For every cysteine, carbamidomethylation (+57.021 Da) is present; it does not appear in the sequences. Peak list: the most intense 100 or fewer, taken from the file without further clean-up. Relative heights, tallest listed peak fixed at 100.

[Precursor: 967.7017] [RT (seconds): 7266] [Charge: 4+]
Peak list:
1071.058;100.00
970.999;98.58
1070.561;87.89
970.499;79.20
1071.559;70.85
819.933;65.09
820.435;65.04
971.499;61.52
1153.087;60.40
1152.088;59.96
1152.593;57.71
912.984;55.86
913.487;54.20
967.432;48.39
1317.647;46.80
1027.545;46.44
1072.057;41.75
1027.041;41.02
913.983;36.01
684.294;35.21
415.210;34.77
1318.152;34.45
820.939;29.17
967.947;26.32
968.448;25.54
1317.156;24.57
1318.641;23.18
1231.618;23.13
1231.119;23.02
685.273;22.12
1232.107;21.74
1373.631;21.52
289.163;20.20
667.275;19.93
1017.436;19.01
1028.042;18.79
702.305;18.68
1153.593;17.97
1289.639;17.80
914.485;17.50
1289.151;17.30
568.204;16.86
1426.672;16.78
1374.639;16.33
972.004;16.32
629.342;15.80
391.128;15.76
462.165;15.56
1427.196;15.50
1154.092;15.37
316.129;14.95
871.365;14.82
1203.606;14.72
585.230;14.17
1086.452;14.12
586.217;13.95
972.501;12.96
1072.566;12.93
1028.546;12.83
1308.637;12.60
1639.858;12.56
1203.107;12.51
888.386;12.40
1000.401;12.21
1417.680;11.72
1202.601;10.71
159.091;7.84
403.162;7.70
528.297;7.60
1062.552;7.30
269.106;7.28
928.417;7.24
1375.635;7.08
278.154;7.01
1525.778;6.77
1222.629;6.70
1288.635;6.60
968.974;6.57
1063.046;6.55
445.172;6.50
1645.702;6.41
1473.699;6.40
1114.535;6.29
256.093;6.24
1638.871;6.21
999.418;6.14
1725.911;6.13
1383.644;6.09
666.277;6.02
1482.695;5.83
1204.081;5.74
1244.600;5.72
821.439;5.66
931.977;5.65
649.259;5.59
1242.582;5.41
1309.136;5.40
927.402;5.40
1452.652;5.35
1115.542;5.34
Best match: AGSNDGTVWESMGDGTYSLDSVPRPEGTGTTITLHMK - very high, 99%
Mods: none
Precursor mass error: +1.3 ppm
From protein: Chaperone protein HtpG (htpG, P61184)
Protein positions: 142-178
Precursor neutral mass: 3866.778 Da
What each peak is: 1071.058 -> y20^2+i, 970.999 -> y18^2+i, 1070.561 -> y20^2, 970.499 -> y18^2, 1071.559 -> y20^2+2i, 819.933 -> y15^2, 820.435 -> y15^2+i, 971.499 -> y18^2+2i, 1153.087 -> y21^2+2i, 1152.088 -> y21^2, 1152.593 -> y21^2+i, 912.984 -> y17^2, 913.487 -> y17^2+i, 1317.647 -> y25^2+i, 1027.545 -> y19^2+i, 1072.057 -> y20^2+3i, 1027.041 -> y19^2, 913.983 -> y17^2+2i, 684.294 -> b8-18, 415.210 -> y3, 1318.152 -> y25^2+2i, 820.939 -> y15^2+2i, 1317.156 -> y25^2, 1231.618 -> y23^2+i, 1231.119 -> y23^2, 685.273 -> b8-17, 1017.436 -> b10, 1028.042 -> y19^2+2i, 702.305 -> b8, 1153.593 -> y21^2+3i, 914.485 -> y17^2+3i, 972.004 -> y18^2+3i, 629.342 -> y5, 391.128 -> SMGD internal, 316.129 -> WE internal, 871.365 -> b9-17, 1203.606 -> y22^2+2i, 585.230 -> b7-18, 1086.452 -> b11-18, 586.217 -> b7-17, 1028.546 -> y19^2+3i, 1308.637 -> y25-17^2, 1203.107 -> y22^2+i, 888.386 -> b9, 1000.401 -> b10-17, 1417.680 -> y27-17^2, 1202.601 -> y22^2, 159.091 -> immonium W, 403.162 -> WES internal, 528.297 -> y4, 269.106 -> HM internal, 278.154 -> y2, 1222.629 -> y23-17^2, 1288.635 -> y12, 445.172 -> b5, 1638.871 -> y15, 999.418 -> b10-18, 821.439 -> y15^2+3i, 1309.136 -> y25-17^2+i

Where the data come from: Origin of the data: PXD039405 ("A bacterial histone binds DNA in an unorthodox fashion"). Sample conditions: organism: Bdellovibrio bacteriovorus; material: cells; extract: whole cell extract; method: Q Exactive, HCD, 120 min gradient. Cleaved with trypsin. Fragmentation = HCD.